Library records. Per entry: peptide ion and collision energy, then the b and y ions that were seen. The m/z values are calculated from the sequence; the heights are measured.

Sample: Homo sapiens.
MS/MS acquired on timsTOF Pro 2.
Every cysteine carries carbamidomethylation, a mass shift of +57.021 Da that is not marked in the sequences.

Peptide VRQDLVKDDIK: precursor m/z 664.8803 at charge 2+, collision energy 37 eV
499.262 [47] = b4
612.346 [53] = b5
830.498 [100] = y7
839.510 [55] = b7
954.537 [9] = b8

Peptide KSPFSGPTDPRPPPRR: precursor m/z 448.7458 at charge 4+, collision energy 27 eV
438.270 [90] = y7 2+
460.255 [48] = b4
604.309 [15] = b6
666.860 [66] = y12 2+
740.394 [100] = y13 2+
917.436 [48] = b9

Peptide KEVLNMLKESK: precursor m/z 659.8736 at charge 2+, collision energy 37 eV
357.213 [51] = b3
363.187 [100] = y3
470.297 [24] = b4
491.282 [61] = y4
584.340 [70] = b5
604.366 [52] = y5
828.465 [63] = b7
849.450 [24] = y7
962.534 [31] = y8
1061.602 [72] = y9
1085.602 [69] = b9
1190.645 [40] = y10

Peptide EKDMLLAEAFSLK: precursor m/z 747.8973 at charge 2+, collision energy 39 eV
258.145 [44] = b2
347.229 [100] = y3
373.172 [44] = b3
494.297 [32] = y4
504.212 [12] = b4
565.334 [49] = y5
617.296 [34] = b5
694.377 [36] = y6
730.380 [42] = b6
765.414 [42] = y7
878.498 [58] = y8
930.460 [32] = b8
991.582 [31] = y9
1001.497 [33] = b9
1122.623 [57] = y10
1235.598 [32] = b11
1237.650 [31] = y11

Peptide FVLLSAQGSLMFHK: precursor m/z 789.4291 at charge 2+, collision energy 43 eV
247.144 [100] = b2
284.172 [71] = y2
360.228 [87] = b3
431.240 [85] = y3
473.312 [81] = b4
562.281 [77] = y4
631.381 [39] = b6
759.440 [87] = b7
762.397 [45] = y6
816.461 [31] = b8
819.418 [81] = y7
903.493 [39] = b9
947.477 [24] = y8
1016.578 [47] = b10
1018.514 [66] = y9
1105.546 [62] = y10
1218.630 [90] = y11
1331.714 [60] = y12

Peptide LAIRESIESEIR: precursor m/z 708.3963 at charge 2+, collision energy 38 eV
288.203 [100] = y2
504.278 [91] = y4
583.356 [80] = b5
633.320 [45] = y5
670.388 [76] = b6
833.436 [63] = y7
1128.589 [51] = b10